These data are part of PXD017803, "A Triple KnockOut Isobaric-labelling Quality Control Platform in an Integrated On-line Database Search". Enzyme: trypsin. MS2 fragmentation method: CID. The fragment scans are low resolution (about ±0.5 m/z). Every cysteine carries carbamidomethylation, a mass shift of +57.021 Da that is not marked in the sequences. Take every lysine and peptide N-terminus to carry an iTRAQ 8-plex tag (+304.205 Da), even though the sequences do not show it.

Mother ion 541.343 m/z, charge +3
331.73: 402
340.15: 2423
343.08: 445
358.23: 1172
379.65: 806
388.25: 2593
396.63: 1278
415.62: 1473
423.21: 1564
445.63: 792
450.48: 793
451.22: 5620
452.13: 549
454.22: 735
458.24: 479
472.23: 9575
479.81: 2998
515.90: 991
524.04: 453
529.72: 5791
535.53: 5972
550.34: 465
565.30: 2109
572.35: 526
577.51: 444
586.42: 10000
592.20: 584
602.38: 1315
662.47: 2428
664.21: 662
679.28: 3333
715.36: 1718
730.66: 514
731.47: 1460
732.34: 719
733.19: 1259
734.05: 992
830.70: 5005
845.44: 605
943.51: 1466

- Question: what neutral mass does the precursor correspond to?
  Take the m/z, subtract 1.00728, multiply what remains by 3, and you get 1621.007 Da.

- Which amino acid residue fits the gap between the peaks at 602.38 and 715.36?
  They sit 112.98 apart, and that matches leucine or isoleucine (L/I) (residue mass 113.08).

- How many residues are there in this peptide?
  Peptide length = 9 residues.

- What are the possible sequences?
  IIAIDINNK 99%

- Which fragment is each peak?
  {"y1": 451.22, "y2": 565.30, "y3": 679.28, "y3²⁺": 340.15, "y4²⁺": 396.63, "y5²⁺": 454.22, "b3": 602.38, "b4": 715.36, "b4²⁺": 358.23, "b5²⁺": 415.62, "b6": 943.51, "b6²⁺": 472.23, "b7²⁺": 529.72, "b8²⁺": 586.42, "prec-H2O³⁺": 535.53, "y1 iso1": 452.13}

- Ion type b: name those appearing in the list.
  b3, b4, b5, b6, b7 and b8.

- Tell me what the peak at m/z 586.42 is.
  m/z 586.42 represents b8²⁺, namely the first 8 residues (IIAIDINN), charge 2+.

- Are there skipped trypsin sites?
  Zero missed sites.

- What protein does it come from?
  S-(hydroxymethyl)glutathione dehydrogenase (SFA1, P32771), residues 224 to 232.